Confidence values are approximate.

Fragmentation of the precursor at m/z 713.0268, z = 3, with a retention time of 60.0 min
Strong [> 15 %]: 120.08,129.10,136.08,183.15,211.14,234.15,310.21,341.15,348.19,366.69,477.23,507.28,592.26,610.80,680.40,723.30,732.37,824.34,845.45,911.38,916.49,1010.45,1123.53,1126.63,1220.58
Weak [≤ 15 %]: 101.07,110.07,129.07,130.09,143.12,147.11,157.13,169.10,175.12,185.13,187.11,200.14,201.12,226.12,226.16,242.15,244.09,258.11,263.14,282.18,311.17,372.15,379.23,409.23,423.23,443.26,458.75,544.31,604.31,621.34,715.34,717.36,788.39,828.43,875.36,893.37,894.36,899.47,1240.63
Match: KFAQEQIAPLVSTMDENSK as its M+1 isotope, probability 0.90
PTMs: none | Formula: C92H150N24O32S | Share of listed intensity explained: 78% | Protein match: Short/branched chain specific acyl-CoA dehydrogenase, mitochondrial (ACADSB, P45954) | Protein's organism: Homo sapiens | Order not fixed by the main ion series: K1-E5
What each peak is: 147.11 is y1; 234.15 is y2; 348.19 is y3; 477.23 is y4; 592.26 is y5; 723.30 is y6; 824.34 is y7; 911.38 is y8; 1010.45 is y9; 1123.53 is y10; 1220.58 is y11; 610.80 is y11++; 604.31 is b5; 732.37 is b6; 366.69 is b6++; 845.45 is b7; 423.23 is b7++; 916.49 is b8; 458.75 is b8++; 507.28 is b9++; 1126.63 is b10; 129.10 is y1-H2O; 130.09 is y1-NH3; 893.37 is y8-H2O; 894.36 is y8-NH3; 715.34 is b6-NH3; 828.43 is b7-NH3; 899.47 is b8-NH3; 157.13 is int. IA-CO; 169.10 is int. AP; 183.15 is int. PL-CO; 185.13 is int. IA; 187.11 is int. VS; 211.14 is int. PL; 242.15 is int. QI; 244.09 is int. EN; 258.11 is int. QE; 282.18 is int. IAP; 310.21 is int. PLV; 101.07 is imm Q; 120.08 is imm F

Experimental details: Species of origin: Homo sapiens. The enzyme used for digestion was trypsin. The fragmentation method was HCD.